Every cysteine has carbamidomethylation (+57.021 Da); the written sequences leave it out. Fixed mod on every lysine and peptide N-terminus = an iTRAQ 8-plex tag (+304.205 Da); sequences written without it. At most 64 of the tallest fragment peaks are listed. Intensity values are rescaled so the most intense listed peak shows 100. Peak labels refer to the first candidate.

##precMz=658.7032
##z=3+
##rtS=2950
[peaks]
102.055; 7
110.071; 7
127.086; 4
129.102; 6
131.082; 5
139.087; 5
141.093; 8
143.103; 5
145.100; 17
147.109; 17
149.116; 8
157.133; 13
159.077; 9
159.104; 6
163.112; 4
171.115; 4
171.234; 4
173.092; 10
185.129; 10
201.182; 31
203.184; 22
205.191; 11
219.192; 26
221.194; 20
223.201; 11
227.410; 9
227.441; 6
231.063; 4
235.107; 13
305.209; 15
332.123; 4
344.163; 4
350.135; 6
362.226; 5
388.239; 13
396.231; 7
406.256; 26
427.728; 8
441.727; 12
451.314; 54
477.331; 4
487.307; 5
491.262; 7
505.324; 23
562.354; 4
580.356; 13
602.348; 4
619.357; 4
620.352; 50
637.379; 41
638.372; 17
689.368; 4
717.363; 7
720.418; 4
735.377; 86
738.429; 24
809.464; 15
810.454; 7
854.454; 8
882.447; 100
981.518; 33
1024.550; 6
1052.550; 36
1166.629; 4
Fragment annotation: 102.055 is imm(E), 131.082 is internal TG-CO, 157.133 is internal AL-CO, 159.077 is internal TG, 173.092 is internal AT, 185.129 is internal AL, 305.209 is intact tag, 396.231 is y5-H2O 2+, 406.256 is b1, 451.314 is y1, 477.331 is a2, 487.307 is b2-H2O, 505.324 is b2, 562.354 is y2-H2O, 580.356 is y2, 602.348 is b3-H2O, 619.357 is y3-H2O, 620.352 is b3, 637.379 is y3, 717.363 is b4-H2O, 720.418 is y4-H2O, 735.377 is b4, 738.429 is y4, 809.464 is y5, 854.454 is a5, 882.447 is b5, 981.518 is b6, 1024.550 is a7, 1052.550 is b7
Assignment: TVDN(deam)FVALATGEK (prob. 0.99)
PTMs: deamidation on N4 | Elemental formula: C74[13C]14H144N20[15N]2O28 | Precursor error: -2.7 ppm | Share of listed intensity explained: 65% | Bonds covered: 12 of 12 | From protein: Peptidyl-prolyl cis-trans isomerase (PPIB, A0A8C2NNV8) | Position in protein: 72-84 | Taxon: Capra hircus

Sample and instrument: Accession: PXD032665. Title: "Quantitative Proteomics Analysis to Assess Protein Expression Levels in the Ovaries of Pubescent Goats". Source species: Capra hircus. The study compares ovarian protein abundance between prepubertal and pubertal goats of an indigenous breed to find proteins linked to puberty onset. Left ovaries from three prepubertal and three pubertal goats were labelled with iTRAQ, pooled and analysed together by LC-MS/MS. Sample details: strain: Anhui white goat; material: ovary; itraq mix: prepubertal and pubertal ovaries. Cleavage enzyme: trypsin. Instrument of acquisition: Q Exactive HF.